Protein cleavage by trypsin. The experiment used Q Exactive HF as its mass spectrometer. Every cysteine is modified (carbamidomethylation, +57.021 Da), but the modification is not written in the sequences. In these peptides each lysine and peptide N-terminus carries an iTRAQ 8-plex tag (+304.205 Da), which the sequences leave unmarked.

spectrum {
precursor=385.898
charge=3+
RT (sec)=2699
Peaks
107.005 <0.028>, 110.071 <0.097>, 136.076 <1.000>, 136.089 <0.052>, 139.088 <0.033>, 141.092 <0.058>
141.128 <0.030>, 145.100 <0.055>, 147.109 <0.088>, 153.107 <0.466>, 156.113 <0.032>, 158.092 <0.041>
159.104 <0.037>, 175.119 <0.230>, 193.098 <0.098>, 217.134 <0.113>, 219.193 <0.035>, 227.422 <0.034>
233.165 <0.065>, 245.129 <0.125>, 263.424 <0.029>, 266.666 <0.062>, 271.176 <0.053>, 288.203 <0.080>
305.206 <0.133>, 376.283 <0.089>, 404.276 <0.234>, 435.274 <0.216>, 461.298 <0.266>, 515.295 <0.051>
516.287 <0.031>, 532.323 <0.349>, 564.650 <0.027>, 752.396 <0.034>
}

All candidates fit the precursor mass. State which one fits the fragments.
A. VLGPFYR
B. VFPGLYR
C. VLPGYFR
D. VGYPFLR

D (VGYPFLR).

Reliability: high, 99%
Matched peaks:
- imm Y, 136.076
- y1-17, 158.092
- y1, 175.119
- internal PF-28, 217.134
- internal PF, 245.129
- y4(2+), 266.666
- y2-17, 271.176
- y2, 288.203
- a1, 376.283
- b1, 404.276
- y3, 435.274
- b2, 461.298
- y4-17, 515.295
- y4, 532.323
- y6, 752.396